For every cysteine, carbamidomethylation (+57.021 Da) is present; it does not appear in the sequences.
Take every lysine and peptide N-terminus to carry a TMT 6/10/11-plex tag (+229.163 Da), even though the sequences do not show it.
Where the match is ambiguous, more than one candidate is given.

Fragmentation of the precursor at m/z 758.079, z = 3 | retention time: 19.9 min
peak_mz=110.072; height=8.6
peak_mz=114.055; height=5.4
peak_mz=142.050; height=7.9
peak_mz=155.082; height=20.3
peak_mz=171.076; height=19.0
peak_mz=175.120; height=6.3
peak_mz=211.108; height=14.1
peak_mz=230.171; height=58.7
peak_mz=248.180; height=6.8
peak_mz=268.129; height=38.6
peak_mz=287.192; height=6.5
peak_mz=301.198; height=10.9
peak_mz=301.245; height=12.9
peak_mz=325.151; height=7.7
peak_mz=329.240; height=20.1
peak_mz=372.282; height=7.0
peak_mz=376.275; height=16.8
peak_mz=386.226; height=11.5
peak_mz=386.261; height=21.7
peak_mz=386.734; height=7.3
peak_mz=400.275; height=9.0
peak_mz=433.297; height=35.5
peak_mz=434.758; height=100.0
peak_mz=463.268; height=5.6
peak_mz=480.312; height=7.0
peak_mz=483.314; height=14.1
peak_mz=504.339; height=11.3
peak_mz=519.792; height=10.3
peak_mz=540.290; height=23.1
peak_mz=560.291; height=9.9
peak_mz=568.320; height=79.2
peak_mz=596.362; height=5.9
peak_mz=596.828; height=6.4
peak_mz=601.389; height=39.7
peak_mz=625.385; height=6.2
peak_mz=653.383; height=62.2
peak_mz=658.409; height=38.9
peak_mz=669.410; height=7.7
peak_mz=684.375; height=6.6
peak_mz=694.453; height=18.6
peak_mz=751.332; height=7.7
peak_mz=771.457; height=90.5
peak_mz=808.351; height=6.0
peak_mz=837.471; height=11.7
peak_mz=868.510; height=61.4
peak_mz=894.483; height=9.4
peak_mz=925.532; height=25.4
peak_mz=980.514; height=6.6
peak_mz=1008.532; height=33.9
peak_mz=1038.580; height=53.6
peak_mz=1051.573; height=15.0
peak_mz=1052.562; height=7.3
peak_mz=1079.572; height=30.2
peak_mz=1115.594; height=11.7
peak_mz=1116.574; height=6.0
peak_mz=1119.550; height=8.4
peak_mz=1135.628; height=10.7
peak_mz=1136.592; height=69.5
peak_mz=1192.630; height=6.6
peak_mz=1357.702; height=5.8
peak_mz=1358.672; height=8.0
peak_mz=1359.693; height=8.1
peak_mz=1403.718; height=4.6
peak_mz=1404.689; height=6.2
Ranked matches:
1. TGPPGPSGISGPP[+15.9949]GPP[+15.9949]GPAGK (fairly confident, 90%)
Modifications: oxidation on P13 and oxidation on P16 | Formula: C95[13C]8H164N24[15N]2O31 | Calculated monoisotopic mass: 2271.2265 Da | Intensity explained: 58% | Bond coverage: 12 of 20 | Stretches of unproven order: T1-P3, P4-S10
Explained peaks:
155.082 int. GP
171.076 int. P[+15.9949]G
211.108 int. PP[+15.9949]
230.171 whole tag
268.129 int. GPP[+15.9949]
301.198 y4++
325.151 int. GPP[+15.9949]G
376.275 y1+
433.297 y2+
434.758 y7++
463.268 y8++
504.339 y3+
519.792 y9++
568.320 y10++
596.828 y11++
601.389 y4+
658.409 y5+
771.457 y6+
868.510 y7+
894.483 y18++
925.532 y8+
1038.580 y9+
1135.628 y10+

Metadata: Sample organism: Homo sapiens. Recorded for this sample: run type: fraction series; material: synovial tissue; mixed groups: rheumatoid arthritis pools and osteoarthritis pools; extract: high pH reversed-phase peptide fraction. Digestion was done with trypsin. Which instrument and fragmentation? Q Exactive and HCD.